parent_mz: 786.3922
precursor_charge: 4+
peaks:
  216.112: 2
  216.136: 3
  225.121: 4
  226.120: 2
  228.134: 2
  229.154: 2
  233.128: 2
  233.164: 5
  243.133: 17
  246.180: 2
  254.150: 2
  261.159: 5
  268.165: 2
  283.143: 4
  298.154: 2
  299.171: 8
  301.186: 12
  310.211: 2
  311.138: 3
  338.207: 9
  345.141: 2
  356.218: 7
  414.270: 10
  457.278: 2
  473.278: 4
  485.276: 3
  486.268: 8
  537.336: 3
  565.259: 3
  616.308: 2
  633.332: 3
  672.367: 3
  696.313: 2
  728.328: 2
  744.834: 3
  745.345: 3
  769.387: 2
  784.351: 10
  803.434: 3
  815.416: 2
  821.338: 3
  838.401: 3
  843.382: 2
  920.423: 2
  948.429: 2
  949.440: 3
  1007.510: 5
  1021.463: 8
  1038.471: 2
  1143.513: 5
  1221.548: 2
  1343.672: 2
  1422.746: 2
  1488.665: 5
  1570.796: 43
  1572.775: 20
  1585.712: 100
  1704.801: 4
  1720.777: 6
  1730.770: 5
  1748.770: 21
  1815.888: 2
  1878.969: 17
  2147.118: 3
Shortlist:
1. [Carbamidomethyl]-LQTDQAEASKPTWGTQGDFSTTHALPAVK: doubtful
Fragment ions:
1572.775,y15
414.270,y4
299.171,b2
1007.510,y19^2
1815.888,y17
229.154,y2-NH3
815.416,y16^2
1343.672,y13
843.382,b7
920.423,b17-NH3^2
246.180,y2

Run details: The sample was sourced from Mus musculus. Conditions of this sample: strain: NOD; material: pancreatic islets. Digestion enzyme: trypsin. MS instrument: timsTOF. Fragment peaks have been charge-reduced to 1+ wherever their charge could be determined.